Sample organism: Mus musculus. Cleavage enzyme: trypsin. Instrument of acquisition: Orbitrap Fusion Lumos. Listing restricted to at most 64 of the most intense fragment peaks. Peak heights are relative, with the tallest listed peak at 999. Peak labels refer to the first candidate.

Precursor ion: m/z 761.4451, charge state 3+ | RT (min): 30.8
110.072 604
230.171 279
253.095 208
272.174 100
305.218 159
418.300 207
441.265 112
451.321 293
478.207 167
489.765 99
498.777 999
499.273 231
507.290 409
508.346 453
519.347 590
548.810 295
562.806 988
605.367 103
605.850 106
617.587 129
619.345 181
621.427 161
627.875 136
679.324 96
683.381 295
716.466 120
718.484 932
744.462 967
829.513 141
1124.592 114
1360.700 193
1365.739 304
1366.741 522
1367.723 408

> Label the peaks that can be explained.
451.321 [y1], 508.346 [y2], 621.427 [y3], 718.484 [y4], 418.300 [b1], 519.347 [b2], 744.462 [b4], 441.265 [b5++], 498.777 [b6++], 1124.592 [b7], 562.806 [b7++], 619.345 [b8++], 1365.739 [b9], 683.381 [b9++], 829.513 [y5-NH3], 489.765 [b6-H2O++], 716.466 [a4], 253.095 [internal-HD], 478.207 [internal-PQHD], 110.072 [imm. H], 305.218 [whole tag]

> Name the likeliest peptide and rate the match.
* [TMTpro]-LTPQHDQIQAQPLGK[TMTpro]	0.99

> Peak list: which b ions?
b1, b2, b4, b5, b6, b7, b8 and b9.

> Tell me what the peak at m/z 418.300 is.
The peak at m/z 418.300 is b1: the first residue (L), charge 1+.